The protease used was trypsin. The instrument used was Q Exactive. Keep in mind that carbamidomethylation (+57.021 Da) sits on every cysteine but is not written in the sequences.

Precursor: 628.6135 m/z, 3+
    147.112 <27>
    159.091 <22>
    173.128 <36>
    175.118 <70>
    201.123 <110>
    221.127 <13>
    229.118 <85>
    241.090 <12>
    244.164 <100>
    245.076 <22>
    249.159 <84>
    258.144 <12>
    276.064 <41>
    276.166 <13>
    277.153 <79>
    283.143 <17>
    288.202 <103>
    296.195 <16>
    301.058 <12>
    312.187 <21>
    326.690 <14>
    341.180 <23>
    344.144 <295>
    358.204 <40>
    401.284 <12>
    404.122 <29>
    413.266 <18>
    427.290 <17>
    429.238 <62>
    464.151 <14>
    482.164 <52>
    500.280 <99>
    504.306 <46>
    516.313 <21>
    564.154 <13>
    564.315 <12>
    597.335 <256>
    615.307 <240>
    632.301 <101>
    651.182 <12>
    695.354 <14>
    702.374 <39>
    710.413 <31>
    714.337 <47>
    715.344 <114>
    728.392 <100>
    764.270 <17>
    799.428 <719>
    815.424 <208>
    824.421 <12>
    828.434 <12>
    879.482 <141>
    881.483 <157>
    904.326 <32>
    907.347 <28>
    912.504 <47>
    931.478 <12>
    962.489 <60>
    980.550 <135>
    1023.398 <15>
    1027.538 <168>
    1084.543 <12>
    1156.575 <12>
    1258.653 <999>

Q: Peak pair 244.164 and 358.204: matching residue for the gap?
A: A gap of 114.040 fits asparagine (N), residue mass 114.043.

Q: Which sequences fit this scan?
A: CDQCSLGTFSLDAANPK (confident)

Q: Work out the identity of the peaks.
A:
147.112: y1
244.164: y2
258.144: internal SLG
276.064: b2
341.180: y3-NH3
358.204: y3
404.122: b3
429.238: y4
500.280: y5
564.154: b4
615.307: y6
651.182: b5
728.392: y7
764.270: b6
815.424: y8
904.326: b8-H2O
962.489: y9

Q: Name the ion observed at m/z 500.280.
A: For m/z 500.280, the assignment is y5: the last 5 residues (AANPK), charge 1+.